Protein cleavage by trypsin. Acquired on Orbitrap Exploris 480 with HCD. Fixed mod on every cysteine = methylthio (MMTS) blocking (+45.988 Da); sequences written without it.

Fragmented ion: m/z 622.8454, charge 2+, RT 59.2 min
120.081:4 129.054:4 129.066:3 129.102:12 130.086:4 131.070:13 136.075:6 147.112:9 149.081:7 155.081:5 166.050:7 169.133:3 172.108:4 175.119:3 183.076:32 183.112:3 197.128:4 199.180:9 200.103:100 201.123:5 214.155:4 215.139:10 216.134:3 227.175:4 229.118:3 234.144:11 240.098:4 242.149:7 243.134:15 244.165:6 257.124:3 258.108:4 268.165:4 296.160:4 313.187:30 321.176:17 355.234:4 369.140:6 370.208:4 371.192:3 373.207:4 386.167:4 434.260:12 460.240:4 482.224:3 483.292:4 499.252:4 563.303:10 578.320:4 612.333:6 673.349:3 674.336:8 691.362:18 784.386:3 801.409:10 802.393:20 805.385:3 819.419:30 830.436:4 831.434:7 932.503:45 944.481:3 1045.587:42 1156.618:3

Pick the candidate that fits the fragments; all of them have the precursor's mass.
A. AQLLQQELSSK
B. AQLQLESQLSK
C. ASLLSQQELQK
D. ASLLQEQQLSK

A, namely AQLLQQELSSK.

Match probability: 99%
Peak labels:
ion	m/z
b2	200.103
y8	932.503
y9	1045.587
b2-NH3	183.076
b3	313.187
y7	819.419
y7-NH3	802.393
y6	691.362
y3	321.176
int. EL	243.134
y4	434.260
y1-H2O	129.102
y2	234.144
y7-H2O	801.409
int. EL-CO	215.139
y5	563.303
y1	147.112
int. LL-CO	199.180
y6-NH3	674.336
int. QL	242.149
int. LS	201.123
b3-NH3	296.160
int. QE	258.108
a2	172.108
int. QL-CO	214.155
int. LQQE	499.252
int. QQE	386.167
y1-NH3	130.086
y10-H2O^2+	578.320
int. QE-H2O	240.098
int. LQQ	370.208
int. LL	227.175
int. QLLQ	483.292
int. QLL	355.234
int. QEL	371.192
y6-H2O	673.349
y2-H2O	216.134
int. QQ	257.124
y10-NH3	1156.618
int. LS-H2O	183.112